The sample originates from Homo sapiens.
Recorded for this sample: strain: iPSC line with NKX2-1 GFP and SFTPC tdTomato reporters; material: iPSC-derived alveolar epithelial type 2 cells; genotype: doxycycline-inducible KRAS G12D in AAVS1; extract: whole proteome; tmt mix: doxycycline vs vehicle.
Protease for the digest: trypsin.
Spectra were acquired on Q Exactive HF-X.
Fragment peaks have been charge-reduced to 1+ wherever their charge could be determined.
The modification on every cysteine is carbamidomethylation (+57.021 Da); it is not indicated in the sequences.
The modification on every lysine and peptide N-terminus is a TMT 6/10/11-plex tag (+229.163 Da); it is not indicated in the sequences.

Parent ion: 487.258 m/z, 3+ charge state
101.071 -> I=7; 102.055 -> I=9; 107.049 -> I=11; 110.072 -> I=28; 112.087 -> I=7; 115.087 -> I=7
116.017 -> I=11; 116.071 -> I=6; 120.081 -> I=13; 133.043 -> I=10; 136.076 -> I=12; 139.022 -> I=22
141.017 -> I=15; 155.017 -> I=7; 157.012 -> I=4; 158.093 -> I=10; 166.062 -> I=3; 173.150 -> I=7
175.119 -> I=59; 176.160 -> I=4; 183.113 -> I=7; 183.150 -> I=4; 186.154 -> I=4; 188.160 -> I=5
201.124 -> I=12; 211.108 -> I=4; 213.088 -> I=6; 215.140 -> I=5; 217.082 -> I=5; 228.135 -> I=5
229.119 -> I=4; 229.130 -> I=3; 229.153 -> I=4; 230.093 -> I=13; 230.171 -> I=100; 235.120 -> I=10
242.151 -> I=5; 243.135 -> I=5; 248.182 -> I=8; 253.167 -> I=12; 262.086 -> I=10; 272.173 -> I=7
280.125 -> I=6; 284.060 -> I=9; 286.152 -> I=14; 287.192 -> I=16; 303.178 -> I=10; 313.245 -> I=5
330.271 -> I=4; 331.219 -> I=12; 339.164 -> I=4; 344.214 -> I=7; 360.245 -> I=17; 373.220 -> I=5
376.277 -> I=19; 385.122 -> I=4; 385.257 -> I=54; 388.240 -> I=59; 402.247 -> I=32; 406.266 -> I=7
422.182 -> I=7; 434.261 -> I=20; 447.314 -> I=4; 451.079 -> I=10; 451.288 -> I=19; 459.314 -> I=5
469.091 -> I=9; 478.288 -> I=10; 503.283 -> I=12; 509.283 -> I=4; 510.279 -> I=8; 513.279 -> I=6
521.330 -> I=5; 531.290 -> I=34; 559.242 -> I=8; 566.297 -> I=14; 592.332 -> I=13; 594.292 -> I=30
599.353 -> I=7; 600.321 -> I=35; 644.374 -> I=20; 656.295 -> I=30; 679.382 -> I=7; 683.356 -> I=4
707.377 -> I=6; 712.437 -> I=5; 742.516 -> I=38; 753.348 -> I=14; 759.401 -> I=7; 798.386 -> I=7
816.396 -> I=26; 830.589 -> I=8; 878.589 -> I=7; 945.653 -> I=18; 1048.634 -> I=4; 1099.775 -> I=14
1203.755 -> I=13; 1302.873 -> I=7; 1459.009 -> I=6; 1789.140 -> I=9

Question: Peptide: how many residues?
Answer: It has 11 residues.

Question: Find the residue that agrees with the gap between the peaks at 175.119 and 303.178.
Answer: Between the peaks lies a gap of 128.059, matching glutamine (Q), for which the residue mass is 128.059.

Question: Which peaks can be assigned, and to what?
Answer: {"230.171": "intact tag", "175.119": "y1", "388.240": "b2", "600.321": "b4", "531.290": "y4", "402.247": "y3", "816.396": "b6", "644.374": "y5", "360.245": "a2", "287.192": "b1", "286.152": "y2-17", "303.178": "y2", "158.093": "y1-17", "102.055": "imm. E", "112.087": "imm. R-17", "101.071": "imm. Q", "759.401": "y6", "798.386": "b6-18", "513.279": "y4-18", "683.356": "b5-18"}

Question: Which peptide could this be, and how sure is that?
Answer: GTPDTDLEVQR (near certain)